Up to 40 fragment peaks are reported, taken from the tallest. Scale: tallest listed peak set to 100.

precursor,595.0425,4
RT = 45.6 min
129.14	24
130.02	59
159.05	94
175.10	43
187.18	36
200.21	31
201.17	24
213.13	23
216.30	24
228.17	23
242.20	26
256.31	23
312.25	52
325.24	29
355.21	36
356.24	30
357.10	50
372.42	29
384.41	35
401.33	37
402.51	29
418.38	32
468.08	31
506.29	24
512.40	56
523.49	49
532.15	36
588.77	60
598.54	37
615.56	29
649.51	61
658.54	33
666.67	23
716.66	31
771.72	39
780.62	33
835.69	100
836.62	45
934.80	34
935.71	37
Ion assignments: 159.05 [immonium W], 175.10 [y1], 187.18 [a2], 312.25 [y2], 325.24 [y5++], 401.33 [b6++ or b9+++], 418.38 [y6++], 468.08 [y7++], 512.40 [y4], 523.49 [b8++], 588.77 [y13+++ or y9++], 615.56 [b5], 649.51 [y5], 835.69 [y6], 836.62 [y6 iso1], 934.80 [y7]
Peptide: LTRDQ[+0.9840]WEDRIQ[+0.9840]VWHAEHR
Probability: 0.85
Not ruled out: anything else (confidence 0.15)
Precursor mass error: +2.1 ppm | Explained intensity: 51% | Measured neutral mass: 2376.141 Da

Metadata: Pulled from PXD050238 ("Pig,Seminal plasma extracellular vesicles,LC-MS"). The sample is from Sus scrofa domesticus. The sample: strain: Yorkshire; material: seminal plasma extracellular vesicles; extract: ultracentrifugation-isolated vesicles, urea lysis, FASP trypsin digest. Proteolysis was carried out with trypsin. Instrument and fragmentation method: Orbitrap Fusion, HCD. Fragment masses are of low resolution, good to about 0.5 m/z.